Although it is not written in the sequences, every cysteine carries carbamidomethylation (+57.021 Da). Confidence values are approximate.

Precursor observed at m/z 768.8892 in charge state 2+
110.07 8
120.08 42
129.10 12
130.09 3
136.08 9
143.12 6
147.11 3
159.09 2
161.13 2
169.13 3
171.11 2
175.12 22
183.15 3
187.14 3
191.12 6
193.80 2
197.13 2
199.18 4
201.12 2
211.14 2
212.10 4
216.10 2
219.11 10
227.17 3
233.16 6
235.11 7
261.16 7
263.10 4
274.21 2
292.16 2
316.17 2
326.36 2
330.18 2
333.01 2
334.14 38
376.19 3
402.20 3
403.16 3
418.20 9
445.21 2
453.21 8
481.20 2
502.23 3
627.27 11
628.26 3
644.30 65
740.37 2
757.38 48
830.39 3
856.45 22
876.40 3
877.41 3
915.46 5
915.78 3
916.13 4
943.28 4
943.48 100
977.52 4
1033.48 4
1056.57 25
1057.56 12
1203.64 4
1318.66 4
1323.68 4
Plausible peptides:
#1 FADFLSVLPENER (very strong)
Mods: none
Formula: C70H105N17O22
Calculated mass: 1535.7620 Da
Explained intensity: 75%
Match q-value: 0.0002
From protein: Cytochrome P450 9e2 (408453, A0A7M7LMV1)
Taxon: Apis mellifera
Order not shown by the fragments: F1-A2, P9-E10, N11-E12
Annotation:
120.08: immonium F
175.12: y_1
183.15: internal-LP-CO
191.12: a_2
201.12: internal-LS
211.14: internal-LP
219.11: b_2
233.16: internal-FL-CO
235.11: internal-DF-CO
261.16: internal-FL
263.10: internal-DF
334.14: b_3
376.19: internal-DFL
418.20: y_3
453.21: a_4
481.20: b_4
627.27: y_5-NH3
644.30: y_5
757.38: y_6
856.45: y_7
943.48: y_8
1056.57: y_9
1203.64: y_10
1318.66: y_11

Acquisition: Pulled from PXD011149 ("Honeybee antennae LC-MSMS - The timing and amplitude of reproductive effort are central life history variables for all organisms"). Derived from Apis mellifera. For digestion, trypsin was used. Recorded on Q Exactive.